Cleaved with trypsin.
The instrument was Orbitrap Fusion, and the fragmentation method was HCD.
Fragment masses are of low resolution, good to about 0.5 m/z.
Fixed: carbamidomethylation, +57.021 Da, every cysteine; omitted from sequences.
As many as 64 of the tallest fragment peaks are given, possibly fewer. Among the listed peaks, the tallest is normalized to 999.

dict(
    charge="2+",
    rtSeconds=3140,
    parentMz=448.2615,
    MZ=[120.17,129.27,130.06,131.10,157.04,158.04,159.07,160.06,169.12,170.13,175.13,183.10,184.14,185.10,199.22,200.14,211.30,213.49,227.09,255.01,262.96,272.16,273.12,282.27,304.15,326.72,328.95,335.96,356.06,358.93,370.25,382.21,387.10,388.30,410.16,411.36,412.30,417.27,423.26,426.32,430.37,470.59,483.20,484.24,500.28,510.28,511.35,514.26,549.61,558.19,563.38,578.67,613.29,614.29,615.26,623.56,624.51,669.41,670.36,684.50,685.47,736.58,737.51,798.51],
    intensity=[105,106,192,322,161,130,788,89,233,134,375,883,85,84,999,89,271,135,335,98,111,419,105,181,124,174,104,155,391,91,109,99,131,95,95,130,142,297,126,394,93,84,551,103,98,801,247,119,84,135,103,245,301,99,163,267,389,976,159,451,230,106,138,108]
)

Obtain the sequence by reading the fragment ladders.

Precursor m/z = 448.2615, charge = 2+, neutral mass = 894.508 Da.

y ions read from the C-terminal end; the starting point is water plus a proton (19.018):
y1 175.13: +156.11 = R
y2 272.16: +97.03 = P
y4 426.32: +154.16 = perhaps G + P (order unknown)
y5 483.20: +56.88 = G
y6 669.41: +186.21 = W
MH+ exceeds the last y ion by 226.11, corresponding to perhaps E + P, or L/I + L/I (order unknown)

The b ladder begins at 1.007 (a proton) and is read from the N-terminus:
b2 227.09: +226.08 = perhaps E + P, or L/I + L/I (order unknown)
b 624.51: +397.42 = unidentified residues
Between the last b ion and the whole peptide (MH+ - H2O): 253.00 = perhaps P + R (order unknown)

Sequence with mass gaps: [gap 226.08]WG[gap 154.16]PR.

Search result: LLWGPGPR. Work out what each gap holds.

LL accounts for the 226.08 gap (calc. 226.168).
PG accounts for the 154.16 gap (calc. 154.074).
The whole peptide comes to 894.508 Da, against 894.508 measured.

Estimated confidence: 0.99
Fragment matches: {"a2+": 199.22, "y6+": 669.41, "imm W": 159.07, "y5+": 483.20, "y2+": 272.16, "y4+": 426.32, "b6+": 624.51, "y1+": 175.13, "b2+": 227.09, "y1-H2O+": 157.04, "y6+ isotope": 670.36, "y5+ isotope": 484.24}